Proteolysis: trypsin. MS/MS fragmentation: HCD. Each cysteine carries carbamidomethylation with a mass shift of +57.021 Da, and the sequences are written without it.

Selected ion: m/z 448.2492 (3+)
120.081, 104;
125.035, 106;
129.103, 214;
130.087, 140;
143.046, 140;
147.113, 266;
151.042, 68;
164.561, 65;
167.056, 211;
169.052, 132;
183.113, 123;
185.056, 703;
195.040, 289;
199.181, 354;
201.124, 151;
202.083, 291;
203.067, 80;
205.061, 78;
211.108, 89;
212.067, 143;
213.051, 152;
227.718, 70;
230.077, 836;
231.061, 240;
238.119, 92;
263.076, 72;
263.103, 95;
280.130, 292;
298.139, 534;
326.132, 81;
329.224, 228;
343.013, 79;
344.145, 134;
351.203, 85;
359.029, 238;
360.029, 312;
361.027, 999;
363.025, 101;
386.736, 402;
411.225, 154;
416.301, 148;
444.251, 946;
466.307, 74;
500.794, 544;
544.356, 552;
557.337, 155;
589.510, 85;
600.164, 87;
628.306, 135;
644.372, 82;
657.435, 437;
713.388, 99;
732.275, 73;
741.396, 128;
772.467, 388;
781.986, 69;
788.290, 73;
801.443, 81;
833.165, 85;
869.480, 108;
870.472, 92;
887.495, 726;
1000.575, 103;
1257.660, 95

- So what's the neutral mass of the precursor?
  Applying (m/z − 1.00728) × 3 yields 1341.726 Da.

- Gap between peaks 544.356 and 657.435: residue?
  The residue matching the gap of 113.079 is leucine or isoleucine (L/I), residue mass 113.084.

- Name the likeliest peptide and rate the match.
  DNLLDDLQRLK
P(correct): 99%

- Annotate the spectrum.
  y1-H2O at 129.103, y1-NH3 at 130.087, y1 at 147.113, a2 at 202.083, internal DD-CO at 203.067, b2-H2O at 212.067, b2-NH3 at 213.051, b2 at 230.077, internal DD at 231.061, b3-NH3 at 326.132, y5++ at 329.224, internal LDD at 344.145, y6++ at 386.736, y3 at 416.301, y7++ at 444.251, y8++ at 500.794, y4 at 544.356, y9++ at 557.337, y5 at 657.435, y6 at 772.467, y7-H2O at 869.480, y7-NH3 at 870.472, y7 at 887.495, y8 at 1000.575

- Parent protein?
  Desmin (DES, P17661), residues 181 to 191.

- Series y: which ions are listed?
  y1, y3, y4, y5, y6, y7, y8 and y9.

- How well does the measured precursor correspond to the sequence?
  By calculation the m/z is 448.2490, which means an error of +0.4 ppm.